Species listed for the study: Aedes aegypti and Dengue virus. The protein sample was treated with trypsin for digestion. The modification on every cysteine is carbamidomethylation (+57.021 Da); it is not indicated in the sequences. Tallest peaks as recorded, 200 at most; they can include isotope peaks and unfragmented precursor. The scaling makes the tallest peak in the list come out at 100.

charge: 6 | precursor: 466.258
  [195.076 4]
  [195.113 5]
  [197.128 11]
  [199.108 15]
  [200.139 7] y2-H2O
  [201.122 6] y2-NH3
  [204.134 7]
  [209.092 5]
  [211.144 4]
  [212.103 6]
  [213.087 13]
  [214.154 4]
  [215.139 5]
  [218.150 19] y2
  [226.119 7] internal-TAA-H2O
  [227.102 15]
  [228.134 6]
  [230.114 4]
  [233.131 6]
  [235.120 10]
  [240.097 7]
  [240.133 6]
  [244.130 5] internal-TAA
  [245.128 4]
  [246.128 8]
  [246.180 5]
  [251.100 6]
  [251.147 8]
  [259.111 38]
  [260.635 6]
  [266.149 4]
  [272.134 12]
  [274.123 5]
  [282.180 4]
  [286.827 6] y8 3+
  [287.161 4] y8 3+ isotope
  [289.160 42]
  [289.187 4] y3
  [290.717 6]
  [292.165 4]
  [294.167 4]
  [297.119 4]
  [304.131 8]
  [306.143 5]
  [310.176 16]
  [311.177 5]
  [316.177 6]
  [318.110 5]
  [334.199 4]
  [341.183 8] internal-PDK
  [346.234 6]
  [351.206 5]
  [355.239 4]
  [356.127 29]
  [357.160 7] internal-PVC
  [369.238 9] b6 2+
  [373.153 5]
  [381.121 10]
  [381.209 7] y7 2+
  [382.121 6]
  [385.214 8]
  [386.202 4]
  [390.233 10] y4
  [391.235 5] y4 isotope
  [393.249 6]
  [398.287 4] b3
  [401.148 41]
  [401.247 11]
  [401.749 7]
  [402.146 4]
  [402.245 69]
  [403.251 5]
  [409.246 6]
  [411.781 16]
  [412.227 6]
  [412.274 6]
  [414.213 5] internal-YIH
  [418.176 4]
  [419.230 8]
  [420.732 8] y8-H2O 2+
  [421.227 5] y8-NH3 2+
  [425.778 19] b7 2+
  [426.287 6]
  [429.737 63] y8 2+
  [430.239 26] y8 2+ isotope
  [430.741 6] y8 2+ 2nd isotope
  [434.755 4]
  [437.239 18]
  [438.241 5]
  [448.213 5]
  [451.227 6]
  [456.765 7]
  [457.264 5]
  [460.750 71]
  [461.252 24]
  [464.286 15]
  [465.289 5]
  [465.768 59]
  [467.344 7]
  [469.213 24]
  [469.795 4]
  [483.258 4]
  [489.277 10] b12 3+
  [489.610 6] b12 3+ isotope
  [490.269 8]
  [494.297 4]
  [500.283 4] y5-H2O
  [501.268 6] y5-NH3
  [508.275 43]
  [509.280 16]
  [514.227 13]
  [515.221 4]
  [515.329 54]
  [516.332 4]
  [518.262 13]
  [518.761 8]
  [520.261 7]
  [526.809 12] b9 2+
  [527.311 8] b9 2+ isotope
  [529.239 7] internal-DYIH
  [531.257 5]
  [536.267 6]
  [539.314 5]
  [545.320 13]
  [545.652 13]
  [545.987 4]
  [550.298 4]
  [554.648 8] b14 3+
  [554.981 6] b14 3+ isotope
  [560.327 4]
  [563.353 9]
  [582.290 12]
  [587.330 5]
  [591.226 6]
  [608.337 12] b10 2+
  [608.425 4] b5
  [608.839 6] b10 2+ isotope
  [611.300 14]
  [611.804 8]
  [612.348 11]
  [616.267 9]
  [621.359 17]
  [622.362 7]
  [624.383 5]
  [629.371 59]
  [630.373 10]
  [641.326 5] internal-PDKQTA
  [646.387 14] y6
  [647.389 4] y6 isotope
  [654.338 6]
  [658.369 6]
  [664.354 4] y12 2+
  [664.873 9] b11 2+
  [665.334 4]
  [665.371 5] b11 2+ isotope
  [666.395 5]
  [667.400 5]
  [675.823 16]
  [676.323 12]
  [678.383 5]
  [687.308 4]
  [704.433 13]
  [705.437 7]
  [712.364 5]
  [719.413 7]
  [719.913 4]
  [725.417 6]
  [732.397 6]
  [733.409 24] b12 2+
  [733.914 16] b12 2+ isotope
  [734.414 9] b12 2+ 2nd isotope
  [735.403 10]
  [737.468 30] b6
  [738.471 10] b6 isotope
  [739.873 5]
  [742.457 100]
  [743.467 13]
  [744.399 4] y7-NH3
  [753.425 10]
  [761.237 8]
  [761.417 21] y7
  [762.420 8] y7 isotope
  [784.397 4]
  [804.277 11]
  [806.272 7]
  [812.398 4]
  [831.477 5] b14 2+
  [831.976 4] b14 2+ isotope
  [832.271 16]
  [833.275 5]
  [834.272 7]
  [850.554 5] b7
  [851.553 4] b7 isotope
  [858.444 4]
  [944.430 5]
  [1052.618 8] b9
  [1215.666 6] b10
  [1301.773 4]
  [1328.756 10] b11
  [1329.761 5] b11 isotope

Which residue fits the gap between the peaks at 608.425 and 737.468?
Observed 129.043, residue mass 129.043, matched to glutamate (E).

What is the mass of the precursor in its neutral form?
Evaluating 6 × (m/z − 1.00728) gives 2791.504 Da.

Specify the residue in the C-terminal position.
Lysine [K].

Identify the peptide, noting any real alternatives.
LKRPIELSDYIHPVCLPDKQTAAK 0.99

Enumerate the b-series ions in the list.
b3, b5, b6, b7, b9, b10, b11, b12 and b14.

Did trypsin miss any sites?
Uncut after K2 and K19; total 2.

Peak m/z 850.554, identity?
m/z 850.554: b7, the first 7 residues (LKRPIEL), charge 1+.

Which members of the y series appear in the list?
y2, y3, y4, y6, y7, y8 and y12.